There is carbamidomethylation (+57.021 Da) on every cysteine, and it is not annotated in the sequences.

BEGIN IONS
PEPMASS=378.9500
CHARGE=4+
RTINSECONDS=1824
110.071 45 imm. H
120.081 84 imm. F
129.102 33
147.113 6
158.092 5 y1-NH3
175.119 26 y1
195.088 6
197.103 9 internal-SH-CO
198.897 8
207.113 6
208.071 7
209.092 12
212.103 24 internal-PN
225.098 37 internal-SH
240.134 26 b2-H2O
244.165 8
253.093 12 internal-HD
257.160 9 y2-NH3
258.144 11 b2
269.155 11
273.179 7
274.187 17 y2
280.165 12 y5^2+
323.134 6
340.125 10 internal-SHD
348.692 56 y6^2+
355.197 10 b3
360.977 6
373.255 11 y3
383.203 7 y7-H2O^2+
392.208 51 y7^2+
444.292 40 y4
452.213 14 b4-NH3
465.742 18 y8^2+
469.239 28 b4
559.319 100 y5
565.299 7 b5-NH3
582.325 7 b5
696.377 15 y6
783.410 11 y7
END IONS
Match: KEPNLFSHDAVVR via the M+1 peak
Certainty: 80%
Alternative assignments: KEPN[Deamidated]LFSHDAVVR (prob. 10%)
The extra dalton could be deamidation or an isotope peak.
Protein match: Proto-oncogene c-Rel (REL, Q04864)
Residues: 362-374
Taxon: Homo sapiens

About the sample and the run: The sample analysed here came from Homo sapiens. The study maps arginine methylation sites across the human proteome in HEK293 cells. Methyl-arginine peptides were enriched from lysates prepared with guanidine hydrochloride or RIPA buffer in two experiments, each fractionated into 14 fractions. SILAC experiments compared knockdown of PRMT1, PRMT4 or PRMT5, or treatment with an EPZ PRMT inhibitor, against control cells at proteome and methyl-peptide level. The sample: strain: HEK293; material: cells; extract: total proteome; method: SILAC labelling; fraction: 02. Cleavage enzyme: trypsin. Frag. method: HCD.